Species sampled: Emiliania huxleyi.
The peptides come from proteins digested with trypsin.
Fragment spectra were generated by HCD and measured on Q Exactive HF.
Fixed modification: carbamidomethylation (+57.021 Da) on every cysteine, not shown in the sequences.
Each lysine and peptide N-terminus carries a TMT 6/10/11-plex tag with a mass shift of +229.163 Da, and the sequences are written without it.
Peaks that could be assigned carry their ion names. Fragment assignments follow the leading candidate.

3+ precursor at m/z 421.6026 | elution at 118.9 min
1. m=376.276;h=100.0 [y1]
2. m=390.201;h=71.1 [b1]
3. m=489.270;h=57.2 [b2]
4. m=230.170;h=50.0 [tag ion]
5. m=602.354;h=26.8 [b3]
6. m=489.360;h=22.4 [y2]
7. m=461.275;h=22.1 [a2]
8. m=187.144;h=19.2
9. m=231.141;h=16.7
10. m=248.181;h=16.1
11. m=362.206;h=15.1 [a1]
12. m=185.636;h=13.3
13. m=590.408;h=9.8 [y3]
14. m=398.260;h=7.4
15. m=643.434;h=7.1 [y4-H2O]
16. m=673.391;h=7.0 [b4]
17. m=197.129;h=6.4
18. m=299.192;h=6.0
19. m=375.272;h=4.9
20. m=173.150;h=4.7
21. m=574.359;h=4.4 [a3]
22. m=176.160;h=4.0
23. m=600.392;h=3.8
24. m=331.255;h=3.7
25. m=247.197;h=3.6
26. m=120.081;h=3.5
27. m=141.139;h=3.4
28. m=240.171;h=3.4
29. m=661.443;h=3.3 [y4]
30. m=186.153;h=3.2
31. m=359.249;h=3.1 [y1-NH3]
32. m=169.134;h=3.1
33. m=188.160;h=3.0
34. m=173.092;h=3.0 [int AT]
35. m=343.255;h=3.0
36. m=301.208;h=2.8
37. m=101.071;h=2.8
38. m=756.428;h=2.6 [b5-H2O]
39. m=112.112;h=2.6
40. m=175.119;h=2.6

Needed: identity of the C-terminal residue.
Lysine, written K.

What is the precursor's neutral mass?
The calculation (m/z − 1.00728) × 3 returns 1261.786 Da.

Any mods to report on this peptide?
No, none.

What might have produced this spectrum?
CVLATIK
Assignment confidence: near certain

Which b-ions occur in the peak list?
b1, b2, b3 and b4.